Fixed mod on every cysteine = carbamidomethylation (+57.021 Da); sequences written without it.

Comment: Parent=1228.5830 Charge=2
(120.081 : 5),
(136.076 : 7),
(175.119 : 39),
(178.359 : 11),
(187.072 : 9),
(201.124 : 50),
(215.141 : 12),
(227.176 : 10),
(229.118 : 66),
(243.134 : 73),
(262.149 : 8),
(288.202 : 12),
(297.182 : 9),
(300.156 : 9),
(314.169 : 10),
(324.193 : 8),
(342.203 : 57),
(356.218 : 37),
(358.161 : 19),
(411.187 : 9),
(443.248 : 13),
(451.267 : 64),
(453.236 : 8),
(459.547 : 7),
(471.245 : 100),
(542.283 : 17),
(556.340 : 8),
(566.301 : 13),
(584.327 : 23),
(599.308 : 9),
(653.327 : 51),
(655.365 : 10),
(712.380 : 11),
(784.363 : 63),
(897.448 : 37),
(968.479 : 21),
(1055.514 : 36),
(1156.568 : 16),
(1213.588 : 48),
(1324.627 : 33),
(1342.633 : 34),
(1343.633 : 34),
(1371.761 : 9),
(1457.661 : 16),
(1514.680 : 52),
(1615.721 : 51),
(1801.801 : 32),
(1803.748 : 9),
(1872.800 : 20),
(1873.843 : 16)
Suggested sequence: DILELAGETGDEGTSALMSDYIR, 0.99
Molecular formula: C103H166N26O41S | Precursor mass error: +3.7 ppm | Share of listed intensity explained: 88% | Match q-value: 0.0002 | Source protein: DPS family protein (VC_0139, Q9KVK4) | Protein positions: 120-142 | Protein's organism: Vibrio cholerae | Observed mass: 2455.151 Da | Residues whose order the peaks leave open: D1-I2
Interpreted peaks: 471.245: b4 | 243.134: internal LE | 229.118: b2 | 451.267: y3 | 784.363: y6 | 342.203: b3 | 1514.680: y14 | 1615.721: y15 | 653.327: y5 | 201.124: a2 | 1213.588: y11 | 175.119: y1 | 356.218: internal ILE | 897.448: y7 | 1055.514: y9 | 1343.633: y12 iso1 | 1342.633: y12 | 1324.627: y12-H2O | 1801.801: y17 | 584.327: b5 | 968.479: y8 | 1156.568: y10 | 1457.661: y13 | 443.248: a4 | 566.301: y4 | 215.141: internal LE-CO | 288.202: y2 | 712.380: b7 | 227.176: internal IL | 655.365: b6 | 314.169: internal ELA | 187.072: internal GE | 453.236: b4-H2O | 324.193: b3-H2O | 136.076: imm. Y

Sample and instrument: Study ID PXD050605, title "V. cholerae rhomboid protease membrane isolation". Origin (species): Vibrio cholerae O1 biovar El Tor str. N16961. Recorded for this sample: strain: N16961; material: membrane fraction; fraction: gel band 10. The digest was prepared with trypsin. For these measurements the instrument was Orbitrap Fusion Lumos.